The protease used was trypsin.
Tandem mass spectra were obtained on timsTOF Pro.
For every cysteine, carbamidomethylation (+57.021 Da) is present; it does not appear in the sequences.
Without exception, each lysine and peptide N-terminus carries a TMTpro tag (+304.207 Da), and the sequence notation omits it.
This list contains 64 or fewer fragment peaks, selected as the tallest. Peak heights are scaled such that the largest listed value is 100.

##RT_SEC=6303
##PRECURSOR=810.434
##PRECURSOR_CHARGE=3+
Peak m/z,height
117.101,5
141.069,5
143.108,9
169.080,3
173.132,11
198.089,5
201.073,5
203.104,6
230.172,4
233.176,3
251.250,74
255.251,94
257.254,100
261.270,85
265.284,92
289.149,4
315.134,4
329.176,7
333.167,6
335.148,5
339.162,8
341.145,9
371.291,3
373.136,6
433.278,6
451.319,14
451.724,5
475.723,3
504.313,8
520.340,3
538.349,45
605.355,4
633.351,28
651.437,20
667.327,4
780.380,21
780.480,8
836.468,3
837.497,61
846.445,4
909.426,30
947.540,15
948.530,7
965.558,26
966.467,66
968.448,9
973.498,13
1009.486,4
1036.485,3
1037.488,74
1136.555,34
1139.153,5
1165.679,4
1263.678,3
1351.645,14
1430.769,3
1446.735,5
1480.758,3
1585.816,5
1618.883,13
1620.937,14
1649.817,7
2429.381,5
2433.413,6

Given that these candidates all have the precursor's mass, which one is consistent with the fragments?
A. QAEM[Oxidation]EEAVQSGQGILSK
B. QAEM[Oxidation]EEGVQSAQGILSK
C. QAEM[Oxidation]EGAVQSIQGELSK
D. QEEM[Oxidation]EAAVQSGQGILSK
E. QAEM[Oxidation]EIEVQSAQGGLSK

(C)
Series b and y, matched ions: 8 for A, 8 for B, 17 for C, 4 for D and 8 for E.

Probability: 99%
Assignments:
433.278,b1+
451.319,y1+
504.313,b2+
520.340,y2-H2O+
538.349,y2+
605.355,a3+
633.351,b3+
651.437,y3+
780.380,b4+
780.480,y4+
837.497,y5+
909.426,b5+
947.540,y6-H2O+
948.530,y6-NH3+
965.558,y6+
966.467,b6+
1037.488,b7+
1136.555,b8+
1165.679,y8+
1351.645,b10+
1446.735,b11-H2O+
1585.816,b13-CH4SO+
1649.817,b13+